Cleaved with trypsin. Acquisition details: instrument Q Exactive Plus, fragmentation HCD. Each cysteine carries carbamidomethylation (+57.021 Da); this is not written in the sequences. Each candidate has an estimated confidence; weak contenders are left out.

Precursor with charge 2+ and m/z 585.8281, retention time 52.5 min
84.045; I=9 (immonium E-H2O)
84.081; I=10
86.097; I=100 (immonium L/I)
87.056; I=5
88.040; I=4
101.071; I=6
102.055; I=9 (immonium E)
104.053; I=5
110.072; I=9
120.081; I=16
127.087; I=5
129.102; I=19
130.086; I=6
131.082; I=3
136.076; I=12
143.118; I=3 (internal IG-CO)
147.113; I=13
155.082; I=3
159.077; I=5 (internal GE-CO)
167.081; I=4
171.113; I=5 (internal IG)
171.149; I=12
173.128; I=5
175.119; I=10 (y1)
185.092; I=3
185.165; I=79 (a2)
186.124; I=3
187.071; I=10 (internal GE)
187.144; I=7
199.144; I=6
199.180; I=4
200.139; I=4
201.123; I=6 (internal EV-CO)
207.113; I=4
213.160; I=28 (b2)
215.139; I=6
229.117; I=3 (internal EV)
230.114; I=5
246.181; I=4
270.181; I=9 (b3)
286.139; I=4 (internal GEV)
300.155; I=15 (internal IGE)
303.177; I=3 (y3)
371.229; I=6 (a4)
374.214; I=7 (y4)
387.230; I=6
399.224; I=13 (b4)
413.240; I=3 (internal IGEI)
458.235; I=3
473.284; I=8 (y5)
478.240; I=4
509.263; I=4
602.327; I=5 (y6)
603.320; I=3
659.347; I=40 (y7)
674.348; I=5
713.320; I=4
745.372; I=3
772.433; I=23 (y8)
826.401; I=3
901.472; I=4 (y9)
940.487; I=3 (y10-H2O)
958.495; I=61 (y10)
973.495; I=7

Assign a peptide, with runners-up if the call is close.
VIGEIGEVAAGR
Estimated probability: 0.99

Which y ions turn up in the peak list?
y1, y3, y4, y5, y6, y7, y8, y9 and y10.

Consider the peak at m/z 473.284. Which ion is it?
The annotation at m/z 473.284 is y5, which stands for the last 5 residues (VAAGR), charge 1+.

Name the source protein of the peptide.
Ornithine cyclodeaminase (GL50803_002452, A8BZ84, Giardia intestinalis), residues 276 to 287.

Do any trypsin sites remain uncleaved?
No site was missed.